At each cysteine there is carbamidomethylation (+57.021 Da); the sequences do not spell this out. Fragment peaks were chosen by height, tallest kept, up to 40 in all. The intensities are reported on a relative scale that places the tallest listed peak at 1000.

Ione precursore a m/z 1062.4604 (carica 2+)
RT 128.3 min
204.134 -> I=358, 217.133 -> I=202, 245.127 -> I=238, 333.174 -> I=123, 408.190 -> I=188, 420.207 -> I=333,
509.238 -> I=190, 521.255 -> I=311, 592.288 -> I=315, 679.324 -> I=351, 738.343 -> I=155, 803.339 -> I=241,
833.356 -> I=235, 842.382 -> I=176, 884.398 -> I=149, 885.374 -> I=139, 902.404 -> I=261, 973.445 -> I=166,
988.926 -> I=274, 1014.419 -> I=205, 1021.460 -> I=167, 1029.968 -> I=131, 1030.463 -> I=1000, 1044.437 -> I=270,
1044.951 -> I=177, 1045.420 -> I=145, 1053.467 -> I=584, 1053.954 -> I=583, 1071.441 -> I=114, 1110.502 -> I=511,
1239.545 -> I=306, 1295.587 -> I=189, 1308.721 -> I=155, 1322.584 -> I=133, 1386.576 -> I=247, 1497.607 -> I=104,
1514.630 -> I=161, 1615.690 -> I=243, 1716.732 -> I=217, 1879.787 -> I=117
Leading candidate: FPYTTQM(ox)EGPNYSATSEGK
P(correct): 99%
Modifications: oxidation on M7; Precursor error: -4.3 ppm; Bonds covered: 16 of 18; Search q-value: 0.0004; Measured neutral mass: 2122.906 Da; Order taken from the database: P10-N11, G18-K19
Matched peaks: 204.134 y2 | 217.133 a2 | 245.127 b2 | 333.174 y3 | 408.190 b3 | 420.207 y4 | 509.238 b4 | 521.255 y5 | 592.288 y6 | 679.324 y7 | 738.343 b6 | 842.382 y8 | 885.374 b7 | 988.926 y18++ | 1014.419 b8 | 1030.463 p-CH4SO++ | 1053.954 p-NH3++ | 1071.441 b9 | 1110.502 y11 | 1239.545 y12 | 1322.584 y13-CH4SO | 1386.576 y13 | 1497.607 y14-NH3 | 1514.630 y14 | 1615.690 y15 | 1716.732 y16 | 1879.787 y17

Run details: Conditions of this sample: organism: Synechococcus; treatment: cyanophage infection. Protease: trypsin. The spectra come from Q Exactive, and fragmentation was by HCD.